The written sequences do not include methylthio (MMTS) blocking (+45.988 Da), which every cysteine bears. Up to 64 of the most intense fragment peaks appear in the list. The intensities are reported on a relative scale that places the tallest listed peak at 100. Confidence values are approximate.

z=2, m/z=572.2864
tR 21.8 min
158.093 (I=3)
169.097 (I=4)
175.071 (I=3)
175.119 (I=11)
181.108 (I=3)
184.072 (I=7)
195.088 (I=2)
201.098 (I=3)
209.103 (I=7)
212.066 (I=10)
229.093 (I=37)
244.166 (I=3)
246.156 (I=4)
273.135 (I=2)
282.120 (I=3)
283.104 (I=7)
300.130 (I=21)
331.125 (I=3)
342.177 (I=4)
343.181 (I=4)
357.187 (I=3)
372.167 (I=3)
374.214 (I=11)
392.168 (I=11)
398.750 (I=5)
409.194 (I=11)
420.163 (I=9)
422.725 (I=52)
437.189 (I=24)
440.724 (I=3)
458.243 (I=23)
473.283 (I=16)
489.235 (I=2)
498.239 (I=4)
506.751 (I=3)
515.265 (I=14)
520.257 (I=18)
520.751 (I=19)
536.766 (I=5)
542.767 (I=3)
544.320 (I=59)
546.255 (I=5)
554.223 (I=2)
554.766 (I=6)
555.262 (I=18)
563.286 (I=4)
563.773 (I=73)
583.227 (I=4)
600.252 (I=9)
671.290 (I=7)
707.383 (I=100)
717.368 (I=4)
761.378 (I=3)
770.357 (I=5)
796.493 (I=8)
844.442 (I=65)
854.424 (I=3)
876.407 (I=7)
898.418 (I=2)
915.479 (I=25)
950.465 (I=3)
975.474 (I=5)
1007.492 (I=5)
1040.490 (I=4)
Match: NNAHYAVQAR, probability 0.99
Modified residues: none; Molecular formula: C48H74N18O15; Mass error: +0.1 ppm; Bond coverage: 9 of 9; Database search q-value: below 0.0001; From protein: GTP-binding protein 4 (Gtpbp4, Q99ME9); Location: 535-544; Precursor neutral mass: 1142.558 Da; Residues whose order the peaks leave open: none
Annotated peaks: 158.093 y1-NH3, 175.119 y1, 181.108 int. AH-CO, 201.098 a2, 209.103 int. AH, 212.066 b2-NH3, 229.093 b2, 246.156 y2, 282.120 b3-H2O, 283.104 b3-NH3, 300.130 b3, 357.187 y3-NH3, 372.167 int. AHY, 374.214 y3, 409.194 a4, 420.163 b4-NH3, 422.725 y7++, 437.189 b4, 458.243 y8++, 473.283 y4, 506.751 y9-NH3++, 515.265 y9++, 544.320 y5, 563.286 precursor-H2O++, 563.773 precursor-NH3++, 583.227 b5-NH3, 600.252 b5, 671.290 b6, 707.383 y6, 770.357 b7, 844.442 y7, 898.418 b8, 915.479 y8

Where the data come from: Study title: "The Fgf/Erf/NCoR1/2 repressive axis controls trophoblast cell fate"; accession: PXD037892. The sample was prepared from Mus musculus. The sample: strain: TSGFP trophoblast stem cell line; material: trophoblast stem cells; genotype: Tbl1x-3xFlag overexpression; treatment: PD0325901; dose: 3 µM; extract: anti-FLAG co-immunoprecipitation of nuclear extract, on-bead digest; method: Orbitrap Fusion Lumos. Cleavage enzyme: trypsin. Fragmented using HCD.